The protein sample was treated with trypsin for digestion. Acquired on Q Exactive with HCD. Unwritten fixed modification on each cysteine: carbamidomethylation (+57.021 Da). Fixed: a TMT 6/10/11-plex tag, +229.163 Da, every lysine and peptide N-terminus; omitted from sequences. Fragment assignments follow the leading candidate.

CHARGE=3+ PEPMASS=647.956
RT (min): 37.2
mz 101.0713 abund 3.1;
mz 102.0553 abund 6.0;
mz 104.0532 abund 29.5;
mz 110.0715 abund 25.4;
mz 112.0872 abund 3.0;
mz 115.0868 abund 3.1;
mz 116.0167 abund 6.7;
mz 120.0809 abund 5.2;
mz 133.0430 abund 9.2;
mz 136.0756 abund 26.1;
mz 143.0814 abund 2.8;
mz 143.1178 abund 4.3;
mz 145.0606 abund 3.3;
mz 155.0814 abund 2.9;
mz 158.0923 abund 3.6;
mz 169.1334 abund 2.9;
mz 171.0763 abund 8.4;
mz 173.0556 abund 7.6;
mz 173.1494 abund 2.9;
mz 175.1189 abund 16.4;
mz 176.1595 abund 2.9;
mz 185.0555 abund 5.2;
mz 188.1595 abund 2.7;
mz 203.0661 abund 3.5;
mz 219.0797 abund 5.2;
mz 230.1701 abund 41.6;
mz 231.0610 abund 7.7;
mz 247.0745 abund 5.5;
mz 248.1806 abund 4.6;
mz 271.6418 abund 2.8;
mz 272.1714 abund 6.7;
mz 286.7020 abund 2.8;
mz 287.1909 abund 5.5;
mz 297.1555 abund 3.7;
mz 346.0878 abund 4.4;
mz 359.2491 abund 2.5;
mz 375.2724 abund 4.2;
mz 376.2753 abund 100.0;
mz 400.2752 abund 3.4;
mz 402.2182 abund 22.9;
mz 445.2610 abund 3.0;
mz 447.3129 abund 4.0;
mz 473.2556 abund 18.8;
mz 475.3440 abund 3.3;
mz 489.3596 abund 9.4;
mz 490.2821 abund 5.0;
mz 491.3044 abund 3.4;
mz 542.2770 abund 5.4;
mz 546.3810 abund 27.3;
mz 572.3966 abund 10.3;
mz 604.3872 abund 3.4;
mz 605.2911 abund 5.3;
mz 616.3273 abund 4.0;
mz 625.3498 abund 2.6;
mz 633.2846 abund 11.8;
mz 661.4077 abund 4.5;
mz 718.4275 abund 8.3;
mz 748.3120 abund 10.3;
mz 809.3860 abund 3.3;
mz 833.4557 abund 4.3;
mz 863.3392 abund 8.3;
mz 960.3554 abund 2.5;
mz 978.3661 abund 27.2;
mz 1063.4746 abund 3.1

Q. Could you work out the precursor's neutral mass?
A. A neutral mass of 1940.846 Da follows from (m/z − 1.00728) × 3.

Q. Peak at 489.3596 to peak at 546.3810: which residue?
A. The gap amounts to 57.0214; the matching residue is glycine (G) at residue mass 57.0215.

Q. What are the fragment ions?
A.
- 376.2753: y1 +K
- 489.3596: y2 +I
- 546.3810: y3 +G
- 661.4077: y4 +D
- 718.4275: y5 +G
- 833.4557: y6 +D
- 287.1909: b1 +G
- 402.2182: b2 +D
- 473.2556: b3 +A
- 633.2846: b4 +C
- 748.3120: b5 +D
- 863.3392: b6 +D
- 978.3661: b7 +D
- 359.2491: y1-NH3
- 960.3554: b7-H2O
- 445.2610: a3
- 605.2911: a4
- 145.0606: internal-DG-CO
- 173.0556: internal-DG
- 203.0661: internal-DD-CO
- 219.0797: internal-DM-CO
- 231.0610: internal-DD
- 247.0745: internal-DM
- 346.0878: internal-DDD
- 104.0532: immonium M
- 133.0430: immonium C(cam)
- 230.1701: tag ion

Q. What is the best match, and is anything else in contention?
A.
#1 GDACDDDMDGDGIK	0.99

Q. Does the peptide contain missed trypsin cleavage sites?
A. It has none.

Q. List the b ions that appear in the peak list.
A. b1, b2, b3, b4, b5, b6 and b7.